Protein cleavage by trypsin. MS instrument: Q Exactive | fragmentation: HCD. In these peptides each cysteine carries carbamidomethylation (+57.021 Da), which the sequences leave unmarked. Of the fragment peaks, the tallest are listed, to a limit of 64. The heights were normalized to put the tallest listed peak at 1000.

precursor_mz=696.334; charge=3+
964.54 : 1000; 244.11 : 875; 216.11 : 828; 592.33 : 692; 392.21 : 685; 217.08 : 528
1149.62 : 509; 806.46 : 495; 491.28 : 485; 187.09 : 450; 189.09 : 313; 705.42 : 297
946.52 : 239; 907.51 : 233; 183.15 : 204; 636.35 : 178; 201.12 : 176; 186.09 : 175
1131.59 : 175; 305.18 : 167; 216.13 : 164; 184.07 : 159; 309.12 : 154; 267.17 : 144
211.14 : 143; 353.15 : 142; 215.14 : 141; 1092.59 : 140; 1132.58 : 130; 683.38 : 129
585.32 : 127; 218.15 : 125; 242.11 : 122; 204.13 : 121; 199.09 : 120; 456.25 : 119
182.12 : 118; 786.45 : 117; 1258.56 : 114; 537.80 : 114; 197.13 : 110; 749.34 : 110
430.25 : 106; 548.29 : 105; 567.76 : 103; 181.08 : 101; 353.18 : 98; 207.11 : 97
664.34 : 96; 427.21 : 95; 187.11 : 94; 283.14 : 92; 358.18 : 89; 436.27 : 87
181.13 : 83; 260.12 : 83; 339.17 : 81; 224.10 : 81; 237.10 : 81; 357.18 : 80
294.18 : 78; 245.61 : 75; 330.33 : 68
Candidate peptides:
- YYFDYWGQGTTLTVSSAK (confidence 0.50)
- YYFDYWGQGTTITVSSAK (confidence 0.50)
The I/L forms fit the peaks equally well.
Measured neutral mass: 2085.980 Da
Fragment ions (first sequence):
GQ internal: 186.09
VS internal: 187.11
TL-18 internal: 197.13
y2-17: 201.12
TL internal: 215.14
WG-28 internal: 216.11
y2: 218.15
GTT-18 internal: 242.11
WG internal: 244.11
GTT internal: 260.12
y3: 305.18
b2-18: 309.12
y4: 392.21
y5: 491.28
y11-18(2+): 537.80
y6: 592.33
y7: 705.42
y8: 806.46
y9: 907.51
y10-18: 946.52
y10: 964.54
y11: 1092.59
y12-18: 1131.59
y12-17: 1132.58
y12: 1149.62